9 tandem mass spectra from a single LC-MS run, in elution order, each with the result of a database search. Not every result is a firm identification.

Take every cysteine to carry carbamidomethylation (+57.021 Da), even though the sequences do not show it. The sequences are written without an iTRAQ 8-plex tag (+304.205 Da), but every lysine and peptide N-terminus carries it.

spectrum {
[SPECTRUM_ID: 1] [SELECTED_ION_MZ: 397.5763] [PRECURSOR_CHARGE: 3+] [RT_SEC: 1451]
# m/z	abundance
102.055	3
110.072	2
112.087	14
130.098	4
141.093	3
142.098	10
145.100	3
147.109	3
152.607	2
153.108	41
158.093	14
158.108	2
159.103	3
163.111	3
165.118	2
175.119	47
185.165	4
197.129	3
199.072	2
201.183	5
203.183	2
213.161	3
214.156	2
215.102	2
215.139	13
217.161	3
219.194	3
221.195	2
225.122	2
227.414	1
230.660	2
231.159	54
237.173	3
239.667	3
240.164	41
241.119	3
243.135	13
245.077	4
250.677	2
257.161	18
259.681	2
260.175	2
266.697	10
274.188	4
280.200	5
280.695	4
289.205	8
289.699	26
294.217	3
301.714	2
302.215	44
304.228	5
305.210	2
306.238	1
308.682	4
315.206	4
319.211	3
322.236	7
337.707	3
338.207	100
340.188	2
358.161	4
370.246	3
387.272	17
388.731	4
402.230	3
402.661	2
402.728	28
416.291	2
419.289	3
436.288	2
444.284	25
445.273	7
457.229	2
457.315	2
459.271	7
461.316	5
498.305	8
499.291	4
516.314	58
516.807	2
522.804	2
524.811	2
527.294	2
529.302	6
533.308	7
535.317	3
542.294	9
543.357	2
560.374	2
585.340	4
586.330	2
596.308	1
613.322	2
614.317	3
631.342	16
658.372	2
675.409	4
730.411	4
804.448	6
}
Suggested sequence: RVN[Deamidated]ELVR
Confidence: confident
Also possible: nothing close
Mods: deamidation on N3
Backbone bonds with an ion: 6 of 6
Protein match: Platelet-activating factor acetylhydrolase IB subunit alpha1 (PAFAH1B3, A0A452FAG7)
Residues: 154-160
Precursor neutral mass: 1189.707 Da
Residues whose order the peaks leave open: none
Fragment ions: 102.055 immonium E | 112.087 immonium R-NH3 | 158.093 y1-NH3 | 175.119 y1 | 185.165 internal LV-CO | 213.161 internal LV | 215.102 internal VN[Deamidated] | 215.139 internal EL-CO | 225.122 internal EL-H2O | 231.159 b1++ | 243.135 internal EL | 245.077 internal N[Deamidated]E | 257.161 y2-NH3 | 274.188 y2 | 280.695 b2++ | 305.210 cleaved tag | 338.207 b3++ | 358.161 internal N[Deamidated]EL | 370.246 y3-NH3 | 387.272 y3 | 402.728 b4++ | 457.229 internal VN[Deamidated]EL | 459.271 b5++ | 461.316 b1 | 498.305 y4-H2O | 499.291 y4-NH3 | 516.314 y4 | 543.357 b2-NH3 | 560.374 b2 | 613.322 y5-H2O | 614.317 y5-NH3 | 631.342 y5 | 658.372 b3-NH3 | 675.409 b3 | 730.411 y6 | 804.448 b4

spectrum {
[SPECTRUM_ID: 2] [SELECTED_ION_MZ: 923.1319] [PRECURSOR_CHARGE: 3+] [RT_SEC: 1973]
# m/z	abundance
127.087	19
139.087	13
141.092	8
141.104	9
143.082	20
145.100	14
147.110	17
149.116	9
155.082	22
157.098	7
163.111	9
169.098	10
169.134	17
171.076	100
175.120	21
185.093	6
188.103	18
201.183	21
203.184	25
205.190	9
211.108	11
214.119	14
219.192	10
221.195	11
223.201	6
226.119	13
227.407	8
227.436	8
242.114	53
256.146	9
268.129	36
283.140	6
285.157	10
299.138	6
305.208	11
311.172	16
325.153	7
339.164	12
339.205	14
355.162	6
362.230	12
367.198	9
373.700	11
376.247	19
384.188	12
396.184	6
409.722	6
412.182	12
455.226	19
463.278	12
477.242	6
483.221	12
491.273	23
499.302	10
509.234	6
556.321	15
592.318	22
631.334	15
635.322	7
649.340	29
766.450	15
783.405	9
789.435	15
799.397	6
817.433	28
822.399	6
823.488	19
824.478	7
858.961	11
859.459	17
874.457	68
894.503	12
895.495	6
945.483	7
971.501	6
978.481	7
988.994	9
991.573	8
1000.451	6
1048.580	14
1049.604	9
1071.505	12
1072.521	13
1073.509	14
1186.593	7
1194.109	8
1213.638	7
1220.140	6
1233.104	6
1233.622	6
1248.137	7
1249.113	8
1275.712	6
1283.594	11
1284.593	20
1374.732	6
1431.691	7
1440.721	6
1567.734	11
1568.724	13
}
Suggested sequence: ASESSKPWPDATTYSAGSASR picked at isotope +3
Confidence: leaning
Also possible: nothing close
Precursor neutral mass: 2766.374 Da (M+3 peak)
Fragment ions: 175.120 y1 | 376.247 b1 | 463.278 b2 | 477.242 y5 | 592.318 b3 | 635.322 y7 | 874.457 b11-NH3++ | 1000.451 y10 | 1071.505 y11 | 1283.594 y13 | 1284.593 y13 M+1

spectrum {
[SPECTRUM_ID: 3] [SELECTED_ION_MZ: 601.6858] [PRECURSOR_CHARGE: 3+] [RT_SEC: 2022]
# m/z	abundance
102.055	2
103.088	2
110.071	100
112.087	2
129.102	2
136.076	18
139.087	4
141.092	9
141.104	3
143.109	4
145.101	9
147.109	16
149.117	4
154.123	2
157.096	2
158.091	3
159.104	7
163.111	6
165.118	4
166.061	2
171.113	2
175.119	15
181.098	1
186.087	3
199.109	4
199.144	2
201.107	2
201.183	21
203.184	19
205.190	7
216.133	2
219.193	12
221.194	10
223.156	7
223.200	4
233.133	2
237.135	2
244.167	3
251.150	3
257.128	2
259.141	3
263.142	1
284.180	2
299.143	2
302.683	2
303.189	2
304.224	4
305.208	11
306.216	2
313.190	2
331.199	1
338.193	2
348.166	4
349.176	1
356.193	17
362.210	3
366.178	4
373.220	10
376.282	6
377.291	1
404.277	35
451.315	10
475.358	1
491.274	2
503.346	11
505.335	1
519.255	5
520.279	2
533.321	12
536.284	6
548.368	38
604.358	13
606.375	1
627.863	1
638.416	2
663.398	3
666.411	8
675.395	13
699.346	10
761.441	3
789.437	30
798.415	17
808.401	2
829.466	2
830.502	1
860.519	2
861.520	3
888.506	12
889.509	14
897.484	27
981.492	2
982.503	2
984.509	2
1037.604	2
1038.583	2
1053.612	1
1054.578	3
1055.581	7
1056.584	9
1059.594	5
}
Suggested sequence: VEAANVHIDPK picked at isotope +2
Confidence: confident
Also possible: nothing close
Mods: only the fixed ones
Backbone bonds with an ion: 9 of 10
Precursor neutral mass: 1802.036 Da (M+2 peak)
Residues whose order the peaks leave open: H7-I8
Fragment ions: 102.055 immonium E | 110.071 immonium H | 305.208 cleaved tag | 356.193 internal AANV | 366.178 internal HID | 376.282 a1 | 404.277 b1 | 451.315 y1 | 533.321 b2 | 548.368 y2 | 604.358 b3 | 663.398 y3 | 675.395 b4 | 761.441 a5 | 789.437 b5 | 888.506 b6 | 889.509 b6 M+1

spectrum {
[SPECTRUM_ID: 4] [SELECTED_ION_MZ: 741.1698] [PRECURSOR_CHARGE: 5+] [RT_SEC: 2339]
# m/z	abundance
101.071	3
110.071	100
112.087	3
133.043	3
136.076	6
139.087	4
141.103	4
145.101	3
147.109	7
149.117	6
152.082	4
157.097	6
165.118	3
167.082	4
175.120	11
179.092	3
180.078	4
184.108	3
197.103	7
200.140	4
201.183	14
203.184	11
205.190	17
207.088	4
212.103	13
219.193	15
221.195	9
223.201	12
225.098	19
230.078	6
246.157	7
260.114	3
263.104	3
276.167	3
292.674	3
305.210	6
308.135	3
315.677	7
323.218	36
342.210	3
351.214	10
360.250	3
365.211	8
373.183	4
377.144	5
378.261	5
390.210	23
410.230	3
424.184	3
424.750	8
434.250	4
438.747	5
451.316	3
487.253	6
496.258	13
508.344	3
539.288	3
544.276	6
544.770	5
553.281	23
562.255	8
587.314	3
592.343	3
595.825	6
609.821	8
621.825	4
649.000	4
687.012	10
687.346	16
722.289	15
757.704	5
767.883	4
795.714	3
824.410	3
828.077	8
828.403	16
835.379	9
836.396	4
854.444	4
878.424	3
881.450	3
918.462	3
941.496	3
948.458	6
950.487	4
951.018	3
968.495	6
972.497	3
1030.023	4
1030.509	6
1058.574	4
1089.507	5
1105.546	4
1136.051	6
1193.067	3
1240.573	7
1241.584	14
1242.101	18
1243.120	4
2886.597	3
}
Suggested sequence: HSTVFDNLPNPDDRKDYELLCGDNTR picked at isotope +2
Confidence: fairly confident
Also possible: HSTVFDNLPN[Deamidated]PDDRKDYELLCGDNTR picked at isotope +1, doubtful
The extra dalton could be deamidation or an isotope peak.
Mods: only the fixed ones
Backbone bonds with an ion: 18 of 25
Precursor neutral mass: 3700.813 Da (M+2 peak)
Residues whose order the peaks leave open: H1-T3, P11-D12, R14-D16, Y17-E18, G22-D23
Fragment ions, assuming the first: 110.071 immonium H | 112.087 immonium R-NH3 | 133.043 immonium C(cam) | 136.076 immonium Y | 175.120 y1 | 184.108 internal PN-CO | 212.103 internal PN | 230.078 internal DN | 263.104 internal FD | 276.167 y2 | 305.210 cleaved tag | 315.677 b3++ | 365.211 b4++ | 373.183 y3-NH3 | 377.144 internal FDN | 390.210 y3 | 424.184 internal PNPD | 438.747 b5++ | 487.253 b6-H2O++ | 496.258 b6++ | 544.276 b7-H2O++ | 544.770 b7-NH3++ | 553.281 b7++ | 562.255 y5 | 609.821 b8++ | 687.012 y14+++ | 687.346 y14+++ M+1 | 722.289 y6 | 757.704 y16+++ | 795.714 y17+++ | 828.077 y18+++ | 835.379 y7 | 948.458 y8 | 972.497 y13++ | 1030.023 y14++ | 1105.546 b7 | 1136.051 y16++ | 1193.067 y17++ | 1240.573 y10 | 1241.584 y18++

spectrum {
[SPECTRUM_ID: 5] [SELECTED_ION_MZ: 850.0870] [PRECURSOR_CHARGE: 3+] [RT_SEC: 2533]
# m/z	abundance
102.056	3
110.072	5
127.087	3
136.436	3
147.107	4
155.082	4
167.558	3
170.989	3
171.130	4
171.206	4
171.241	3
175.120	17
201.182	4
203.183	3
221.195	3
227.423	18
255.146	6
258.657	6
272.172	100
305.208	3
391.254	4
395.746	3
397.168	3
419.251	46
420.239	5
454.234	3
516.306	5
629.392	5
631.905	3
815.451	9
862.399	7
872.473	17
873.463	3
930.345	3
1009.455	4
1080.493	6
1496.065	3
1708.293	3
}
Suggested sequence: NPLGEGPPSNTVAFSTESADPR picked at isotope +1
Confidence: tentative
Also possible: NPLGEGPPSN[Deamidated]TVAFSTESADPR, tentative
The extra dalton could be deamidation or an isotope peak.
Precursor neutral mass: 2547.239 Da (M+1 peak)
Fragment ions, assuming the first: 102.056 immonium E | 127.087 internal GP-CO | 155.082 internal GP | 175.120 y1 | 255.146 y2-NH3 | 272.172 y2 | 391.254 a1 | 419.251 b1 | 516.306 b2 | 629.392 b3 | 815.451 b5 | 862.399 y8 | 872.473 b6 | 1009.455 y9 | 1080.493 y10

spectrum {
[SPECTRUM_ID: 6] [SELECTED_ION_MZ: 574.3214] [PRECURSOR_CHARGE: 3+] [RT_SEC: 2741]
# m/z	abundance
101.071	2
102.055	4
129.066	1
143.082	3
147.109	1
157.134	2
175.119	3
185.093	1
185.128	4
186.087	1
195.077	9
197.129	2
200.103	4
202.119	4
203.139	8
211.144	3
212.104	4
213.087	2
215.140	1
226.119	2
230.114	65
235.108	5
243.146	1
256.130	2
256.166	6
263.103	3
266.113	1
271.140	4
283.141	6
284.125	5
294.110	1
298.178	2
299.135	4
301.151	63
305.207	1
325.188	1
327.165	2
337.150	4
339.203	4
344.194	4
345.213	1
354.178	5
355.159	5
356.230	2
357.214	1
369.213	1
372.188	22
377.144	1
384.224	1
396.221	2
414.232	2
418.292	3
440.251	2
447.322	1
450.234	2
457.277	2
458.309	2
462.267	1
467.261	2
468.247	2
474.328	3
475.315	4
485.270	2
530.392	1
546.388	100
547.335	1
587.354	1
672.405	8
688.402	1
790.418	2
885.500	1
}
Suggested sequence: IEEGGLETEGLLR picked at isotope +1
Confidence: tentative
Also possible: nothing close
Precursor neutral mass: 1719.942 Da (M+1 peak)
Fragment ions: 102.055 immonium E | 175.119 y1 | 418.292 b1 | 458.309 y4 | 485.270 y9-H2O++ | 547.335 b2 | 587.354 y5 | 688.402 y6 | 790.418 b5 | 885.500 b6-H2O

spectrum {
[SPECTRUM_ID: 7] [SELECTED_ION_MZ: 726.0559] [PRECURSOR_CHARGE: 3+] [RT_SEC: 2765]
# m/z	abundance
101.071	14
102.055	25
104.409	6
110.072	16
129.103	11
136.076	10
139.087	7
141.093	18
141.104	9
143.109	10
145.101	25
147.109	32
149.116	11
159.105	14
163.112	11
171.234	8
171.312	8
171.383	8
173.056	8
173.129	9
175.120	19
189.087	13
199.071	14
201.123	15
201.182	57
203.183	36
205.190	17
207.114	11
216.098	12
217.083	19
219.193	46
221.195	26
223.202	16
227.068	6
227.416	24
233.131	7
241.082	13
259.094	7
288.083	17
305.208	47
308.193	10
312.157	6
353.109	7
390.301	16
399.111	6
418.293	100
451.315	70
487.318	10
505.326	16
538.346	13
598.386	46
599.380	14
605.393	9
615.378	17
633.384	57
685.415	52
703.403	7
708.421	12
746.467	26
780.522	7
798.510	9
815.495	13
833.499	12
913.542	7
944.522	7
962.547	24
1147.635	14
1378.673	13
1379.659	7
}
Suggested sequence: ISQLSEEN[Deamidated]GDLSFK
Confidence: fairly confident
Also possible: nothing close
Mods: deamidation on N8
Backbone bonds with an ion: 11 of 13
Precursor neutral mass: 2175.146 Da
Residues whose order the peaks leave open: E7-G9
Fragment ions: 101.071 immonium Q | 102.055 immonium E | 288.083 internal N[Deamidated]GD | 390.301 a1 | 418.293 b1 | 451.315 y1 | 487.318 b2-H2O | 505.326 b2 | 598.386 y2 | 605.393 a3 | 615.378 b3-H2O | 633.384 b3 | 685.415 y3 | 746.467 b4 | 798.510 y4 | 815.495 b5-H2O | 833.499 b5 | 913.542 y5 | 944.522 b6-H2O | 962.547 b6 | 1378.673 b10

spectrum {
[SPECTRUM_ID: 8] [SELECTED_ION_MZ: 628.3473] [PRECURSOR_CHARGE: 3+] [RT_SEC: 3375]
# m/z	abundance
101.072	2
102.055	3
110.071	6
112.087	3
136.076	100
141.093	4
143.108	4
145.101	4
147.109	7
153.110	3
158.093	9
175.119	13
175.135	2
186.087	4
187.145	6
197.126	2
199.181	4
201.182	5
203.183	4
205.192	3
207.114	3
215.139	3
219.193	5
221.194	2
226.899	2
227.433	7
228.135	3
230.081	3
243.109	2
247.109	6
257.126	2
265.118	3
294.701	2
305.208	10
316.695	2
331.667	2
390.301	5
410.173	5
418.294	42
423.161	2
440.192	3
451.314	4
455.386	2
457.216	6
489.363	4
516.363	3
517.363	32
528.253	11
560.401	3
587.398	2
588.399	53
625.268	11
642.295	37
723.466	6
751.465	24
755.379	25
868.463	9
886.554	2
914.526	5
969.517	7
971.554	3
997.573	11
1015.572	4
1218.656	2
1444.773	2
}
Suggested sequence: LVAYYTLINAN[Ammonia-loss]GQR
Confidence: tentative
Also possible: LVAYYTLINANGQ[Ammonia-loss]R, doubtful
Positional isomers that this scan does not fully resolve.
Precursor neutral mass: 1882.020 Da
Fragment ions, assuming the first: 101.072 immonium Q | 112.087 immonium R-NH3 | 136.076 immonium Y | 158.093 y1-NH3 | 175.119 y1 | 186.087 internal NA | 187.145 internal TL-CO | 197.126 internal TL-H2O | 215.139 internal TL | 228.135 internal IN | 247.109 internal YT-H2O | 265.118 internal YT | 390.301 a1 | 418.294 b1 | 440.192 y4-NH3 | 457.216 y4 | 489.363 a2 | 517.363 b2 | 528.253 y5 | 560.401 a3 | 588.399 b3 | 625.268 y6-NH3 | 642.295 y6 | 723.466 a4 | 751.465 b4 | 755.379 y7 | 868.463 y8 | 914.526 b5 | 969.517 y9 | 997.573 b6-H2O | 1015.572 b6

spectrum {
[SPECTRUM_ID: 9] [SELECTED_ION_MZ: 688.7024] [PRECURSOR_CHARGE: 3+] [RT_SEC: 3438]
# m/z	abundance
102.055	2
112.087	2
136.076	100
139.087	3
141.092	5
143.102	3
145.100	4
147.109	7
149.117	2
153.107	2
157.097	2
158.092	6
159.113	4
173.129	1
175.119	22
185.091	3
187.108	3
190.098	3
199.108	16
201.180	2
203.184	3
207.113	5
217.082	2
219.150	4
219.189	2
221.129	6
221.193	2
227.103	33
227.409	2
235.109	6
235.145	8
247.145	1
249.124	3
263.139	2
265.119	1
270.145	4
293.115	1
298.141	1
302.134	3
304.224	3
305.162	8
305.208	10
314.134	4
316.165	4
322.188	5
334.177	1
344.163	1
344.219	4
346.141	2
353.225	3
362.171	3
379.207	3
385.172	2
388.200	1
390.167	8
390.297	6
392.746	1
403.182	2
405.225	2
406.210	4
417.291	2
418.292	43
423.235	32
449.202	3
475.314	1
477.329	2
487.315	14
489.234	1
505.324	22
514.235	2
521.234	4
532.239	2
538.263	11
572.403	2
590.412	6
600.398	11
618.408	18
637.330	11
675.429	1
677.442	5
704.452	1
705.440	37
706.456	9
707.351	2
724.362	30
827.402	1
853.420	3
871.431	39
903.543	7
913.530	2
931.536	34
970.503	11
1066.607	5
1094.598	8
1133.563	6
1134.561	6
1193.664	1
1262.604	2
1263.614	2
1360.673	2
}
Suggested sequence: ISLSPEYVFSVN[Deamidated]TFR
Confidence: confident
Also possible: nothing close
Mods: deamidation on N12
Backbone bonds with an ion: 14 of 14
Precursor neutral mass: 2063.085 Da
Residues whose order the peaks leave open: none
Fragment ions: 102.055 immonium E | 112.087 immonium R-NH3 | 136.076 immonium Y | 157.097 internal SP-CO | 158.092 y1-NH3 | 159.113 internal SV-CO | 175.119 y1 | 185.091 internal SP | 187.108 internal SV | 199.108 internal PE-CO | 207.113 internal FS-CO | 217.082 internal N[Deamidated]T | 219.150 internal VF-CO | 221.129 internal TF-CO | 227.103 internal PE | 235.109 internal FS | 235.145 internal YV-CO | 247.145 internal VF | 249.124 internal TF | 263.139 internal YV | 265.119 internal EY-CO | 293.115 internal EY | 302.134 internal SVN[Deamidated] | 305.162 y2-NH3 | 314.134 internal SPE | 316.165 internal VFS-H2O | 322.188 y2 | 334.177 internal VFS | 390.167 internal PEY | 390.297 a1 | 403.182 internal SVN[Deamidated]T | 405.225 y3-H2O | 406.210 y3-NH3 | 418.292 b1 | 423.235 y3 | 449.202 internal FSVN[Deamidated] | 477.329 a2 | 487.315 b2-H2O | 489.234 internal PEYV | 505.324 b2 | 521.234 y4-NH3 | 538.263 y4 | 590.412 a3 | 600.398 b3-H2O | 618.408 b3 | 637.330 y5 | 705.440 b4 | 724.362 y6 | 853.420 y7-H2O | 871.431 y7 | 903.543 a6 | 913.530 b6-H2O | 931.536 b6 | 970.503 y8 | 1066.607 a7 | 1094.598 b7 | 1133.563 y9 | 1134.561 y9 M+1 | 1193.664 b8 | 1262.604 y10 | 1263.614 y10 M+1

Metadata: Species of origin: Capra hircus. Experimental condition: strain: Anhui white goat; material: ovary; itraq mix: prepubertal and pubertal ovaries. Proteolytic enzyme: trypsin. MS/MS acquired on Q Exactive HF.